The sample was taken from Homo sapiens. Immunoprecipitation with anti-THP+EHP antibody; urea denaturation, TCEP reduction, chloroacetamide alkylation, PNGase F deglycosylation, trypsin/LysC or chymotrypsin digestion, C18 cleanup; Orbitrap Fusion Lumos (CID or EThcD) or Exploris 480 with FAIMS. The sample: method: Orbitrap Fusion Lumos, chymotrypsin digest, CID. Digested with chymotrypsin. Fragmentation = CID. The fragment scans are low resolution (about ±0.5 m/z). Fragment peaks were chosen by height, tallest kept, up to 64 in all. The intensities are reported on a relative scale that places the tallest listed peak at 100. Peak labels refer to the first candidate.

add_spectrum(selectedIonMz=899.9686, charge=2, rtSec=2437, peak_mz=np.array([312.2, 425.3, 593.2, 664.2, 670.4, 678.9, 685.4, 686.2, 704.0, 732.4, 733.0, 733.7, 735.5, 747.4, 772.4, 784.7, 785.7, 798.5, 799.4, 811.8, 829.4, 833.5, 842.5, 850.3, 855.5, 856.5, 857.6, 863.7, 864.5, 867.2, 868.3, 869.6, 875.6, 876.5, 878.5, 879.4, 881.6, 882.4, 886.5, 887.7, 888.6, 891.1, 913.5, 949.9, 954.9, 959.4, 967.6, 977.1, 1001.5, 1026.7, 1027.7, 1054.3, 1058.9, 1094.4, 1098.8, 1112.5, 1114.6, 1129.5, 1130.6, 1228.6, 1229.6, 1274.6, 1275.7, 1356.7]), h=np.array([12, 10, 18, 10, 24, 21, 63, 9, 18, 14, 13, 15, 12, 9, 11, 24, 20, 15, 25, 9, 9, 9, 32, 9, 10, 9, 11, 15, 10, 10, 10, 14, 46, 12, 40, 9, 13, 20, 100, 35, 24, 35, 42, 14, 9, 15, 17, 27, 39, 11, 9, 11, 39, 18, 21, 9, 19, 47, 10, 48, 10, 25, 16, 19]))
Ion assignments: 685.4 [y7] | 772.4 [y8 +S] | 829.4 [y9 +G] | 886.5 [y10 +G] | 1001.5 [y11 +D] | 1129.5 [y12 +Q] | 1228.6 [y13 +V] | 1356.7 [y14 +K] | 678.9 [y14^2+] | 735.5 [y15^2+ +I] | 842.5 [y17^2+ +LT] | 670.4 [b6] | 798.5 [b7 +Q] | 913.5 [b8 +D] | 1114.6 [b11 +GGS] | 1112.5 [y12-17] | 312.2 [b3-18] | 425.3 [b4-18] | 891.1 [precursor-18^2+] | 686.2 [y7 iso1] | 1130.6 [y12 iso1] | 1229.6 [y13 iso1]
Candidates:
1) DLTIKVQDGGSPPRASSA | confident, 99%
Intensity explained: 46%
Bond coverage: 10 of 17
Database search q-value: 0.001
Protein match: Protocadherin-1 (PCDH1, Q08174)
Position in protein: 247-264
Protein's organism: Homo sapiens
Neutral mass: 1797.923 Da
Specificity: one end was not made by the enzyme
Stretches of unproven order: L2-T3, P12-A18